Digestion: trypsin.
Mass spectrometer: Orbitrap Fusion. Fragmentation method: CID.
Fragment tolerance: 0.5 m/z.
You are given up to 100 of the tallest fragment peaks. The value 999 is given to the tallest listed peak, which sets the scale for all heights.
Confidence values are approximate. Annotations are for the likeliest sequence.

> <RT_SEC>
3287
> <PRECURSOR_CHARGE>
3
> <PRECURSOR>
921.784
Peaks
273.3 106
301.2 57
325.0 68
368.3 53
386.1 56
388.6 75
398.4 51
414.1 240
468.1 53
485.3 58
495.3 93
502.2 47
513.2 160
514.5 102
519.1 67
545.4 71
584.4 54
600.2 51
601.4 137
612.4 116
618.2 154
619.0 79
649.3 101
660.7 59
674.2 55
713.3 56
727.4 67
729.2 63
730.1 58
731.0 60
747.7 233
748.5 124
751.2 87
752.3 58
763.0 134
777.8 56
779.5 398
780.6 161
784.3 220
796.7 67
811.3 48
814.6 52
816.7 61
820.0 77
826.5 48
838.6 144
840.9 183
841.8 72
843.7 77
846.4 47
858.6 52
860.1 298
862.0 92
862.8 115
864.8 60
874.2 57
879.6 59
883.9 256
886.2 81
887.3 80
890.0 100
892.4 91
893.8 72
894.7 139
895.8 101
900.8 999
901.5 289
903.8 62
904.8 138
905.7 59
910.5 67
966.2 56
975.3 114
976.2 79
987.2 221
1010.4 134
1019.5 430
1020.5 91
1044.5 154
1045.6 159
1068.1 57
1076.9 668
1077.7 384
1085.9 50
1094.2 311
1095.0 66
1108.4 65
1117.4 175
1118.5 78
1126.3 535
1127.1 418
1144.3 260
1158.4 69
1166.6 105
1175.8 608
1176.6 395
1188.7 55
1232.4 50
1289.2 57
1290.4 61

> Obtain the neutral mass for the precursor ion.
From (m/z − 1.00728) × 3 we get 2762.330 Da.

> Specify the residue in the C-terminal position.
Residue: arginine (R).

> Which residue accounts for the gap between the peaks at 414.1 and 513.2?
The distance between the peaks is 99.1, which fits the residue mass of valine (V), 99.1.

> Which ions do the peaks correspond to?
mz,ion
545.4,y4
273.3,y4^2
649.3,y10^2
779.5,y12^2 +PY
975.3,y15^2 +YTK
1076.9,y17^2 +DS
1126.3,y18^2 +V
751.2,y18^3
1175.8,y19^2 +V
784.3,y19^3
840.9,y21^3 +GL
1289.2,y22^2 +G
860.1,y22^3
301.2,b4
414.1,b5 +L
513.2,b6 +V
612.4,b7 +V
727.4,b8 +D
814.6,b9 +S
495.3,b6-H2O
1166.6,b21^2 or y19-H2O^2

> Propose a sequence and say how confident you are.
DAGGLVVDSYTKPYPYM(+15.99)DDDIRTR, probability 99%

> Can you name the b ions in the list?
b4, b5, b6, b7, b8 and b9.

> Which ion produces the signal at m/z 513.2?
It is b6 at m/z 513.2: the first 6 residues (DAGGLV), charge 1+.

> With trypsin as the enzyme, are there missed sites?
The count is 1, after R22.

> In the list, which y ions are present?
y4, y10, y12, y15, y17, y18, y19, y21 and y22.